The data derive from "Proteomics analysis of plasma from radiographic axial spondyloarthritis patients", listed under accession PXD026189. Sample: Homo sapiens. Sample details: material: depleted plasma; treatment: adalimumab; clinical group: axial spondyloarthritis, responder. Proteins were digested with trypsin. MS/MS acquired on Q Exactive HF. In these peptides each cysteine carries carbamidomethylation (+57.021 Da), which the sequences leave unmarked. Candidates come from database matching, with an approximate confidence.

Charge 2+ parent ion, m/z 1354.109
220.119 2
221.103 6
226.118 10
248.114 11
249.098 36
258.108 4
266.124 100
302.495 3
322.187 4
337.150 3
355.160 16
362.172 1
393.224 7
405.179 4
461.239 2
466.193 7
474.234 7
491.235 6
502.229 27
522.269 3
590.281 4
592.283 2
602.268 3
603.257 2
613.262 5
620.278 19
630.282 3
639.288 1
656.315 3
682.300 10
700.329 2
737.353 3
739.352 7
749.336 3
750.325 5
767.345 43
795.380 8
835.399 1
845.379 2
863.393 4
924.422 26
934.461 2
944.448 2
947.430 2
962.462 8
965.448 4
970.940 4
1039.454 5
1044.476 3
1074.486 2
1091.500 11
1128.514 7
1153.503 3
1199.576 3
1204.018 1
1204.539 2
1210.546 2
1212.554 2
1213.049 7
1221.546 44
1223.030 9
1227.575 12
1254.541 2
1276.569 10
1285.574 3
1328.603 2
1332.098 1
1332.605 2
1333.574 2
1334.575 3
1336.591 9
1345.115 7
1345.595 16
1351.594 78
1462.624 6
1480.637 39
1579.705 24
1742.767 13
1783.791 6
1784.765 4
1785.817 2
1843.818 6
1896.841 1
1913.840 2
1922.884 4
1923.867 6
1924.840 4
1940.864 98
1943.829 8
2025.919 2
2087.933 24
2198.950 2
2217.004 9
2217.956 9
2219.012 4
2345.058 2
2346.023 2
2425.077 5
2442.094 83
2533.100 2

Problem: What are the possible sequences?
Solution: HQPQEFPTYVEPTNDEICEAFR, 0.99

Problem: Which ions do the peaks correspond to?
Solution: 226.118: int(QP), 248.114: b2-H2O, 249.098: b2-NH3, 258.108: int(QE), 266.124: b2, 322.187: y2, 337.150: int(PQE-H2O), 355.160: int(PQE), 362.172: int(PTY), 393.224: y3, 405.179: int(QEF), 461.239: int(PTYV), 491.235: b4, 502.229: int(PQEF), 522.269: y4, 590.281: int(PTYVE), 592.283: a5, 602.268: b5-H2O, 603.257: b5-NH3, 620.278: b5, 682.300: y5, 700.329: int(PQEFPT), 739.352: a6, 749.336: b6-H2O, 750.325: b6-NH3, 767.345: b6, 795.380: y6, 924.422: y7, 947.430: b8-H2O, 965.448: b8, 970.940: y16++, 1039.454: y8, 1044.476: y17++, 1128.514: b9, 1153.503: y9, 1199.576: a10, 1210.546: b10-NH3, 1212.554: y20-H2O++, 1213.049: y20-NH3++, 1221.546: y20++, 1227.575: b10, 1254.541: y10, 1276.569: y21-H2O++, 1285.574: y21++, 1333.574: y11-H2O, 1334.575: y11-NH3, 1345.115: precursor-H2O++, 1345.595: precursor-NH3++, 1351.594: y11, 1462.624: y12-H2O, 1480.637: y12, 1579.705: y13, 1742.767: y14, 1783.791: b15, 1843.818: y15, 1940.864: y16, 2025.919: b17, 2087.933: y17, 2198.950: y18-H2O, 2345.058: y19, 2425.077: y20-NH3, 2442.094: y20, 2533.100: b21